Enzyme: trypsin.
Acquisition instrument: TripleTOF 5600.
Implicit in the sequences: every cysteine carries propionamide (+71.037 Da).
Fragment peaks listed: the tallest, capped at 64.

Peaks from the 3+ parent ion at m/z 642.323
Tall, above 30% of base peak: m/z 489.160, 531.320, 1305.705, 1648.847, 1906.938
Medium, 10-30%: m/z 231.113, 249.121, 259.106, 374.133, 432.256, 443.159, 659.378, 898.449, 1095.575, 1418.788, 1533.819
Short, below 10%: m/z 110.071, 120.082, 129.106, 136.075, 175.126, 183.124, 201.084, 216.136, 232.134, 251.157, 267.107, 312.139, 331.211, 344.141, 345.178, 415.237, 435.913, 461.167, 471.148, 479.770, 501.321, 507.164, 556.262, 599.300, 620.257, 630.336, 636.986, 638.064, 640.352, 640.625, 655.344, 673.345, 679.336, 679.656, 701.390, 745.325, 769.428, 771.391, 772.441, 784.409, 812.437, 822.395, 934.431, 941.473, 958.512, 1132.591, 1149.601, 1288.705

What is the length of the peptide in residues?
Number of residues: 16.

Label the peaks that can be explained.
110.071  H immonium
120.082  F immonium
249.121  a2
259.106  b2-H2O
267.107  internal HE
374.133  b3-H2O
415.237  y7²⁺
489.160  b4-H2O
501.321  y4
620.257  b5
701.390  y12-NH3²⁺
812.437  y7-NH3
898.449  y15²⁺
941.473  y8-NH3
958.512  y8
1095.575  y9
1305.705  y11
1418.788  y12
1533.819  y13
1648.847  y14

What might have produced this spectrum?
{"EFDDLPLHEQAEAVRR": "99%"}

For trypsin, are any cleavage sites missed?
1 (after R15).

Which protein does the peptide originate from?
Calcium-transporting ATPase (atp2a1l, A0A8C4E6J9), residues 654 to 669 (not unique: other genes encoding it, 1).

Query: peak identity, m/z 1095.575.
What appears at m/z 1095.575 is y9, namely the last 9 residues (HEQAEAVRR), charge 1+.

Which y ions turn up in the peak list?
y4, y7, y8, y9, y11, y12, y13, y14 and y15.